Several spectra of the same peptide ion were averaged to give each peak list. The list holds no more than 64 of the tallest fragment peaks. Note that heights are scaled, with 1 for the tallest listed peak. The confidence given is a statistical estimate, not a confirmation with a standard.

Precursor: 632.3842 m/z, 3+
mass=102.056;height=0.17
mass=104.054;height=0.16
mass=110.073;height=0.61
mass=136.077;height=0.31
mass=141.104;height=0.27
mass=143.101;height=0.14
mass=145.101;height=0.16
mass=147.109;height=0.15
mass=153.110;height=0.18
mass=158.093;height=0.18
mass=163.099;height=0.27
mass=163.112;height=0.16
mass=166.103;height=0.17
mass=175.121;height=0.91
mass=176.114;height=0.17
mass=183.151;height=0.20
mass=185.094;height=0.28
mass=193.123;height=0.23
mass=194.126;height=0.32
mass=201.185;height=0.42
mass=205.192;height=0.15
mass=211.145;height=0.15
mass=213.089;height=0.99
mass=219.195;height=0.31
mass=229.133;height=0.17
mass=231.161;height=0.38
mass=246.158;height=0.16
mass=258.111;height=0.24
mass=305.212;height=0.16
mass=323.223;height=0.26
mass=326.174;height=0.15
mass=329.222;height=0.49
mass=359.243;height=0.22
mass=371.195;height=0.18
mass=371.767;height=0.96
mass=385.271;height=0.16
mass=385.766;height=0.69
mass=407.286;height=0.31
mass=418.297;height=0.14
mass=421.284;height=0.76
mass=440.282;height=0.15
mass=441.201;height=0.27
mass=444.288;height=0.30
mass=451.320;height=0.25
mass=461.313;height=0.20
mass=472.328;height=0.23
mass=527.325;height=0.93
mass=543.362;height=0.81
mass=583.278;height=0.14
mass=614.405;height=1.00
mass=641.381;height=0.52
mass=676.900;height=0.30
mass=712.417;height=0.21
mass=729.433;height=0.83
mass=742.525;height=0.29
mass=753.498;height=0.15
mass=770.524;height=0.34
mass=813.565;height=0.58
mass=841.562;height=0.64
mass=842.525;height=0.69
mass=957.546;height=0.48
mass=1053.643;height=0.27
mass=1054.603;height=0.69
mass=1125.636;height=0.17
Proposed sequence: (+304.21)-RVPLAPDIDAAIIAR [secure]
Backbone bonds with an ion: 13 of 14 | From protein: ATP-dependent zinc metalloprotease FtsH (ftsH, P0AAI3) | Position in protein: 337-351 | Species: Escherichia coli | Residues the ladder does not order: V2-P3
Fragment annotation:
mass=102.056;height=0.17 <?>
mass=104.054;height=0.16 <?>
mass=110.073;height=0.61 <?>
mass=136.077;height=0.31 <?>
mass=141.104;height=0.27 <?>
mass=143.101;height=0.14 <?>
mass=145.101;height=0.16 <?>
mass=147.109;height=0.15 <?>
mass=153.110;height=0.18 <?>
mass=158.093;height=0.18 <y1-NH3+>
mass=163.099;height=0.27 <?>
mass=163.112;height=0.16 <?>
mass=166.103;height=0.17 <?>
mass=175.121;height=0.91 <y1+>
mass=176.114;height=0.17 <?>
mass=183.151;height=0.20 <int PL-CO>
mass=185.094;height=0.28 <int PD-CO>
mass=193.123;height=0.23 <?>
mass=194.126;height=0.32 <?>
mass=201.185;height=0.42 <?>
mass=205.192;height=0.15 <?>
mass=211.145;height=0.15 <int PL>
mass=213.089;height=0.99 <int PD>
mass=219.195;height=0.31 <?>
mass=229.133;height=0.17 <y2-NH3+>
mass=231.161;height=0.38 <b1++>
mass=246.158;height=0.16 <y2+>
mass=258.111;height=0.24 <int DAA>
mass=305.212;height=0.16 <whole tag>
mass=323.223;height=0.26 <?>
mass=326.174;height=0.15 <int PDI>
mass=329.222;height=0.49 <b3++>
mass=359.243;height=0.22 <y3+>
mass=371.195;height=0.18 <int IDAA>
mass=371.767;height=0.96 <?>
mass=385.271;height=0.16 <?>
mass=385.766;height=0.69 <b4++>
mass=407.286;height=0.31 <?>
mass=418.297;height=0.14 <?>
mass=421.284;height=0.76 <b5++>
mass=440.282;height=0.15 <?>
mass=441.201;height=0.27 <int PDID>
mass=444.288;height=0.30 <?>
mass=451.320;height=0.25 <?>
mass=461.313;height=0.20 <b1+>
mass=472.328;height=0.23 <y4+>
mass=527.325;height=0.93 <b7++>
mass=543.362;height=0.81 <y5+>
mass=583.278;height=0.14 <int PDIDAA>
mass=614.405;height=1.00 <y6+>
mass=641.381;height=0.52 <b9++>
mass=676.900;height=0.30 <b10++>
mass=712.417;height=0.21 <b11++>
mass=729.433;height=0.83 <y7+>
mass=742.525;height=0.29 <a4+>
mass=753.498;height=0.15 <b4-NH3+>
mass=770.524;height=0.34 <b4+>
mass=813.565;height=0.58 <a5+>
mass=841.562;height=0.64 <b5+>
mass=842.525;height=0.69 <y8+>
mass=957.546;height=0.48 <y9+>
mass=1053.643;height=0.27 <b7+>
mass=1054.603;height=0.69 <y10+>
mass=1125.636;height=0.17 <y11+>

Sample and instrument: The sample was taken from Escherichia coli. Peptides were fragmented with HCD.